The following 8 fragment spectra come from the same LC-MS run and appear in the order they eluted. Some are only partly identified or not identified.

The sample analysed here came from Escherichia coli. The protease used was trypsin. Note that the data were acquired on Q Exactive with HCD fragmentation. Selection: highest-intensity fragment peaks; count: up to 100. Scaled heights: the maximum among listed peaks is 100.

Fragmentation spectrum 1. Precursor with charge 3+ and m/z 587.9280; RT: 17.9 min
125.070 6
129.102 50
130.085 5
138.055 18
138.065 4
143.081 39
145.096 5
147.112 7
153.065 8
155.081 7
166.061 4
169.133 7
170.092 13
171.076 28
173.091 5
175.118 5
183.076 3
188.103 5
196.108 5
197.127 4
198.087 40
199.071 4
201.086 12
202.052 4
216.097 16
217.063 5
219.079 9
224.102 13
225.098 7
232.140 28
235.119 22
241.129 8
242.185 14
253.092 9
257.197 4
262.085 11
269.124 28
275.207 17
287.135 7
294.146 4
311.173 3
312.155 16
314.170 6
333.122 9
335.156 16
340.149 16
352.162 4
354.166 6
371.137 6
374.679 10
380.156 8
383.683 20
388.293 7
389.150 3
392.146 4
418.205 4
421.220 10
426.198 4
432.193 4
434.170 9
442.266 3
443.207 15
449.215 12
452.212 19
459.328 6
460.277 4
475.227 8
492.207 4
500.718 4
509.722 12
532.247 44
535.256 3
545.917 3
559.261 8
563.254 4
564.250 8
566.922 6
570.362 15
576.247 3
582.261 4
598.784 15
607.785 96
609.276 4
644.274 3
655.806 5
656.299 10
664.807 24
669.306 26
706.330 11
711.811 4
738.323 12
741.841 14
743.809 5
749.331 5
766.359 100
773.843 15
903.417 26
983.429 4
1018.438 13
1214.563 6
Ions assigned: y8 766.359, y12 2+ 607.785, y6 532.247, b2-H2O 198.087, y2 232.140, b3-H2O 269.124, y7 669.306, y9 903.417, y13 2+ 664.807, int. HP 235.119, y8 2+ 383.683, y9 2+ 452.212, y7 2+ 335.156, int. PVD 312.155, b2 216.097, y9-H2O 2+ 443.207, y15 2+ 773.843, y12-H2O 2+ 598.784, y15-CH4SO 2+ 741.841, y10 1018.438, y10 2+ 509.722, int. PVDH 449.215, y14 2+ 738.323, int. M(ox)N 262.085, y14-CH4SO 2+ 706.330, y8-H2O 2+ 374.679, y13-NH3 2+ 656.299, int. DH 253.092, int. AM(ox) 219.079, b4 434.170, int. AM(ox)N 333.122, y11 2+ 559.261, y5 475.227, int. PV-CO 169.133, int. DH-CO 225.098, int. TA-H2O 155.081, b3 287.135, y12 1214.563, int. TA 173.091, y8-NH3 749.331, y1 175.118, y13-H2O 2+ 655.806, int. TA-CO 145.096, a2 188.103, int. NPVD 426.198, int. VDH 352.162, y4 418.205, int. PV 197.127, y10-H2O 2+ 500.718, int. NPV 311.173, b12 2+ 644.274
Putative IDs:
- (cam)-GTAM(ox)NPVDHPHGGGEGR 75%

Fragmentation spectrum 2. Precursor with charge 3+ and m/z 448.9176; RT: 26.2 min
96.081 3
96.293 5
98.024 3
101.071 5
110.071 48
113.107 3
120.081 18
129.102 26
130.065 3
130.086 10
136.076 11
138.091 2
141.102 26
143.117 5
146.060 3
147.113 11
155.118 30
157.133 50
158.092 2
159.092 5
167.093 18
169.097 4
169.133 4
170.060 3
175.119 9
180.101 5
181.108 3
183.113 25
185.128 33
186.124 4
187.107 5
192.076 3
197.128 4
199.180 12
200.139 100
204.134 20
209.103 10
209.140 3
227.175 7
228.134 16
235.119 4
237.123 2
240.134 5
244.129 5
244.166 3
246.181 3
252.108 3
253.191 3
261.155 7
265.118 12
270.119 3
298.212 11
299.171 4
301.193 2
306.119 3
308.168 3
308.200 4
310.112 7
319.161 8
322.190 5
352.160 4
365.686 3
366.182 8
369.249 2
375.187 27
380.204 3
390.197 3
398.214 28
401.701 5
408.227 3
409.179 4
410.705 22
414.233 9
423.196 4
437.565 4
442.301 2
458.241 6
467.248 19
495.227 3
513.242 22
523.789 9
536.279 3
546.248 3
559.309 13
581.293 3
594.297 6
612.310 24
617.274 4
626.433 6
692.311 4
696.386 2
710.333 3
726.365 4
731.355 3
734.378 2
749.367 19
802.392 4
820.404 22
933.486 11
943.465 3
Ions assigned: a2 200.139, int. IA-CO 157.133, imm H 110.071, int. IA 185.128, y3 398.214, y6 2+ 375.187, y1-H2O 129.102, y5 612.310, y7 2+ 410.705, y7 820.404, y4 513.242, y2 204.134, y8 2+ 467.248, y6 749.367, b2 228.134, y10 2+ 559.309, int. II-CO 199.180, y8 933.486, int. IAI 298.212, y1 147.113, y1-NH3 130.086, int. AH 209.103, y9 2+ 523.789, y6-H2O 2+ 366.182, int. II 227.175, int. DH(cam) 310.112, y8-H2O 2+ 458.241, y5-H2O 594.297, y2-NH3 187.107, y7-H2O 2+ 401.701, int. HVD 352.160, int. AHVD 423.196, y2-H2O 186.124, y7-H2O 802.392, int. VDH(cam) 409.179, b3 299.171, y4-H2O 495.227, int. AH-CO 181.108, int. H(cam)G 252.108, y3-H2O 380.204, y6-H2O 731.355, int. AIIA 369.249
Putative IDs:
- NIAIIAHVDH(cam)GK 75%

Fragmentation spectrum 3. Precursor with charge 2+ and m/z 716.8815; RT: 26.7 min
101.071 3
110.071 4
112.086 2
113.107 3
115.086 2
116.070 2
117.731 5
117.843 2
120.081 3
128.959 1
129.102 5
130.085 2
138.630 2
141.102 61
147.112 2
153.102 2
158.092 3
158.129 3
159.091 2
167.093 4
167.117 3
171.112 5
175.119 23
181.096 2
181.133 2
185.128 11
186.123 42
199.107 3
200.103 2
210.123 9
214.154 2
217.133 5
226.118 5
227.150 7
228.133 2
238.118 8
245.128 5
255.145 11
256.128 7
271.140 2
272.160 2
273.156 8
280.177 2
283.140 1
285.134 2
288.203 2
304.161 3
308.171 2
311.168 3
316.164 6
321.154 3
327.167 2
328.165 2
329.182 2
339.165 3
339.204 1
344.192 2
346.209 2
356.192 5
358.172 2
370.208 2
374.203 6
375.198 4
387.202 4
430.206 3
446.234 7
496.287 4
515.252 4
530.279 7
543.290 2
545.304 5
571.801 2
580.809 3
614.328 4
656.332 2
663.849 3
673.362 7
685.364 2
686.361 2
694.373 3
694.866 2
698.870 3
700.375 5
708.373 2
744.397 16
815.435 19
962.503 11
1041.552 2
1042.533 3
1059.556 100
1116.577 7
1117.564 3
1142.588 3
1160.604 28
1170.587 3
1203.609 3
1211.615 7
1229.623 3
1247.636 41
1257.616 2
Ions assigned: y10 1059.556, b1 186.123, y12 1247.636, y11 1160.604, y1 175.119, y8 815.435, y7 744.397, b2-H2O 255.145, y9 962.503, b2 273.156, y6 673.362, b2-NH3 256.128, y4 446.234, y10 2+ 530.279, int. PFA 316.164, b3 374.203, int. PF-CO 217.133, b3-H2O 356.192, y5 545.304, int. PF 245.128, int. VA 171.112, y3 375.198, int. PFAAQV 614.328, int. PFAA 387.202, imm F 120.081, imm Q 101.071, y1-NH3 158.092, int. TP 199.107, a1 158.129, y11 2+ 580.809, y12-H2O 1229.623, y10-NH3 1042.533, y11-H2O 1142.588, y2 304.161, int. TP-H2O 181.096, int. QV 228.133, precursor-NH3 2+ 708.373, int. AAQ 271.140, a3 346.209, int. AAQV 370.208, y11-H2O 2+ 571.801, imm R-NH3 112.086, y3-NH3 358.172, y6-NH3 656.332, int. AQ 200.103
Putative IDs:
- (cam)-KSTPFAAQVAAER 85%

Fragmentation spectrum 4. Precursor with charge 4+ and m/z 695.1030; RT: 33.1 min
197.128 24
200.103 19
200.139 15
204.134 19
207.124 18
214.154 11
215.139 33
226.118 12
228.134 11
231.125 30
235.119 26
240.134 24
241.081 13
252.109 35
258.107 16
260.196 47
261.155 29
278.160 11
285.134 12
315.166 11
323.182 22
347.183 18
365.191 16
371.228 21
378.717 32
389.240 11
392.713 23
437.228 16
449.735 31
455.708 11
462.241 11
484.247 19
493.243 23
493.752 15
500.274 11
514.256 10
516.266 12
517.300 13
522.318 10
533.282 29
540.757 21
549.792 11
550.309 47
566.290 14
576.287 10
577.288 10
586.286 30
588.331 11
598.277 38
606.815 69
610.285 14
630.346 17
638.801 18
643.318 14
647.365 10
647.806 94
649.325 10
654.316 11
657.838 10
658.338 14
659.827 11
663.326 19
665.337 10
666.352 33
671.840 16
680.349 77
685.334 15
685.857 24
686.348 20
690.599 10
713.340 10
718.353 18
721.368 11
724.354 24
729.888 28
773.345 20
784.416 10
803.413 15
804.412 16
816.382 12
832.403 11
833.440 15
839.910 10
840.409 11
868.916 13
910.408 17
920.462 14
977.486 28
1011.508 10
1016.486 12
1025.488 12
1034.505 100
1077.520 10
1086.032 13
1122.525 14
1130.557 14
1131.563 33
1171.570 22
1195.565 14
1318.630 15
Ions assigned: y11 1034.505, y2 260.196, int. HGG 252.109, y12 2+ 586.286, b4-H2O 533.282, y10 977.486, y12 1171.570, y3-H2O 371.228, b5-H2O 630.346, b11-H2O 2+ 671.840, int. HNL 365.191, y13 1318.630, b8 2+ 493.752, y8 833.440, y9 920.462, b21-NH3 2+ 1122.525, y4 517.300, y11-H2O 1016.486, y13 2+ 659.827, y3 389.240, y4-NH3 500.274, y16 2+ iso1 840.409, int. HNLP 462.241, int. NSL 315.166, b12-H2O 2+ 721.368, y5 588.331, y12-H2O 2+ 577.288, precursor-H2O 4+ 690.599, y16 2+ 839.910
Putative IDs:
- K(cm)HNLPHNSLNFVFHGGSGSTAQEIK 35%

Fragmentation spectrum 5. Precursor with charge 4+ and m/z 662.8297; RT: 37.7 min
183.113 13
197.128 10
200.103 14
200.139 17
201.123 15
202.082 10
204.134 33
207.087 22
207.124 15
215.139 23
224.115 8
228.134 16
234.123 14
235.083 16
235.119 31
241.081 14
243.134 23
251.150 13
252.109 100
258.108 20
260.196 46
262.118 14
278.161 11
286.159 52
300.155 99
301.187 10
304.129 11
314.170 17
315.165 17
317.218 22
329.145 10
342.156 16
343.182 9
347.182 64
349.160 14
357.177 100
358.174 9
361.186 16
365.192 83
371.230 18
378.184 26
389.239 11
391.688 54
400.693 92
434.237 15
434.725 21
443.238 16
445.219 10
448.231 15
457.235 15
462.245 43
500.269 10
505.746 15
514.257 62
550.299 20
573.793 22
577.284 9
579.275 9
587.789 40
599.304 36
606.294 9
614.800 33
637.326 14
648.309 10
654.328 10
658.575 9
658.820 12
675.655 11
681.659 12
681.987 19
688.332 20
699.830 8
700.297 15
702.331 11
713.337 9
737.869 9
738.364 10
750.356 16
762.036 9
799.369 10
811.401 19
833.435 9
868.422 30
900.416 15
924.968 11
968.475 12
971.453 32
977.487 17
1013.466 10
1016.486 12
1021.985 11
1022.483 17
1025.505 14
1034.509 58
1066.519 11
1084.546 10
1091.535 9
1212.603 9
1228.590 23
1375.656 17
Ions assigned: b2 252.109, b6 2+ 357.177, b5 2+ 300.155, b7 2+ 400.693, b3 365.192, b3-H2O 347.182, b9 2+ 514.257, y11 1034.509, b7-H2O 2+ 391.688, y5-NH3 2+ 286.159, y2 260.196, b4 462.245, b10 2+ 587.789, b5 599.304, y12 2+ 614.800, b18-H2O 2+ 971.453, int. PH 235.119, y16 2+ 868.422, int. EI 243.134, int. EI-CO 215.139, y12 1228.590, int. QE 258.108, y13 2+ 688.332, y15 2+ 811.401, y3-H2O 371.230, b19-H2O 2+ iso1 1022.483, int. NL-CO 200.139, int. NSL 315.165, y13 1375.656, y10 977.487, int. NL 228.134, int. NFV 361.186, int. FH(cam) 342.156, b2-NH3 235.083, b8 2+ 457.235, b8-H2O 2+ 448.231, int. SL 201.123, b9-NH3 2+ 505.746, int. PH-CO 207.124, int. PHN 349.160, y19 2+ 1025.505, int. NF-CO 234.123, b11 2+ 637.326, int. AQ 200.103, int. NF 262.118, int. SL-H2O 183.113, precursor-NH3 4+ iso1 658.820, y18 2+ 968.475, b19-H2O 2+ 1021.985, y17 2+ 924.968, y3 389.239, y4-NH3 500.269, b4-NH3 445.219, y14 2+ iso1 738.364, int. NS 202.082, int. AQE 329.145, precursor-NH3 4+ 658.575, y8 833.435, y14 2+ 737.869, y21 3+ 762.036, a2 224.115
Putative IDs:
- HNLPHNSLNFVFH(cam)GGSGSTAQEIK 70%

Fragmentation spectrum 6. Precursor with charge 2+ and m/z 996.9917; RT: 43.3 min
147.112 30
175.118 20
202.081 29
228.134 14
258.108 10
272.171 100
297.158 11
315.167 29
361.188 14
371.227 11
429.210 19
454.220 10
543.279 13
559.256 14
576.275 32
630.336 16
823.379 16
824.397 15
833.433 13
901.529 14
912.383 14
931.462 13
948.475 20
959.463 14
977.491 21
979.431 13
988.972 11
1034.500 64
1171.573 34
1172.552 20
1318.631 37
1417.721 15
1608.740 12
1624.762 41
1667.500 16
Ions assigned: y11 1034.500, y13 1318.631, y12 1171.573, b5 576.275, y1 147.112, b3 315.167, b2 202.081, y10 977.491, b4 429.210, y14 1417.721, int. LN 228.134, b5-NH3 559.256, int. NFV 361.188, b8 959.463, y8 833.433, y18-NH3 2+ 931.462, b3-H2O 297.158, y3-H2O 371.227, int. QE 258.108
Putative IDs:
- NSLNFVFHGGSGSTAQEIK 99%

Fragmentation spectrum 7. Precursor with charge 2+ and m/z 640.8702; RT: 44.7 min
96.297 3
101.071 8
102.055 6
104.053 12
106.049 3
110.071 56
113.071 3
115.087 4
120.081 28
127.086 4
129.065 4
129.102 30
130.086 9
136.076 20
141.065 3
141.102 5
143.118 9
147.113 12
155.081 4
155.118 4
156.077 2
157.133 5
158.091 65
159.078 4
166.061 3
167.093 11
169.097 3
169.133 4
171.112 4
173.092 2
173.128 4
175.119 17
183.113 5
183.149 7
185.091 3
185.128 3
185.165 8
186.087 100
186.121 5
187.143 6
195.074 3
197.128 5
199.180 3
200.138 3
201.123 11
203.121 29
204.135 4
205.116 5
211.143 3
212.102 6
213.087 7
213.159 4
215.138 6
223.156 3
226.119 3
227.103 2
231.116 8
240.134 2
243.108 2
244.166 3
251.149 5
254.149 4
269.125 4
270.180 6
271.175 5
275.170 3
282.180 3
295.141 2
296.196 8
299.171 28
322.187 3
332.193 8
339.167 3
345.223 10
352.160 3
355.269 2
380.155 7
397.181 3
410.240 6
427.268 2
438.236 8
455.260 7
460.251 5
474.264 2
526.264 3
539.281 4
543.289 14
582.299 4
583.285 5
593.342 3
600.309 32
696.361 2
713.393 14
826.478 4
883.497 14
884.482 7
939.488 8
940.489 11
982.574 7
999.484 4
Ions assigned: b2 186.087, a2 158.091, y7 600.309, y1-H2O 129.102, b3 299.171, y6 543.289, y8 713.393, y10 883.497, y1 147.113, y1-NH3 130.086, y4 332.193, b5 455.260, y11 982.574, int. IVG 270.180, y7-NH3 583.285, a3 271.175, y2-H2O 186.121, y2 204.135, int. GPN 269.125, y9 826.478, int. PNGAG 397.181, y3 275.170, y6-NH3 526.264, int. NGA 243.108, y8-NH3 696.361, a5 427.268
Putative IDs:
- (cam)-GAIVGIIGPNGAGK 70%

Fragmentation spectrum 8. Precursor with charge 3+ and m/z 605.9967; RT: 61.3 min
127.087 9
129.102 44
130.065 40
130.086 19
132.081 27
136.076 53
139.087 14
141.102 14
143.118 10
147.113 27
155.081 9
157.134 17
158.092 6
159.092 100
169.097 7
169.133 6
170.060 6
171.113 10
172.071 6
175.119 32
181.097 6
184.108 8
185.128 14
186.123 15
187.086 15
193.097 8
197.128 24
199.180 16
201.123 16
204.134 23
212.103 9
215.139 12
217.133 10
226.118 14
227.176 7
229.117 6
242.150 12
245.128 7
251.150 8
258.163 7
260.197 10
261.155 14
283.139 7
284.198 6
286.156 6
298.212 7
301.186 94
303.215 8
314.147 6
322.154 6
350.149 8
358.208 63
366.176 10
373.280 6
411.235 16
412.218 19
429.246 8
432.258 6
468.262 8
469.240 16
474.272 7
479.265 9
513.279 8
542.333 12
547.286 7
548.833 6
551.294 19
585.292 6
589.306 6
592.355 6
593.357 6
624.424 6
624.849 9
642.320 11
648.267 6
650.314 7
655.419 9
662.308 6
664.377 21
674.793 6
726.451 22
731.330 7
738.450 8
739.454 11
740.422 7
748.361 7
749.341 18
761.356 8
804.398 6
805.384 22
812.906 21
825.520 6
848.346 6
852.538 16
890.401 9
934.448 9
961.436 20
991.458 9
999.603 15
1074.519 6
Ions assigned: imm W 159.092, y3 301.186, imm Y 136.076, y1-H2O 129.102, y1 147.113, y2 204.134, y7 726.451, b7 805.384, y4-NH3 412.218, y1-NH3 130.086, y4-H2O 411.235, y2-H2O 186.123, b2-NH3 226.118, y5 542.333, b6 642.320, b8 991.458, y6 655.419, b5 513.279, y4 429.246, int. ALI 298.212, b3-NH3 283.139, y8 825.520, int. VAL 284.198
Putative IDs:
- (cam)-GKGNVEYWVALIQPGK 70%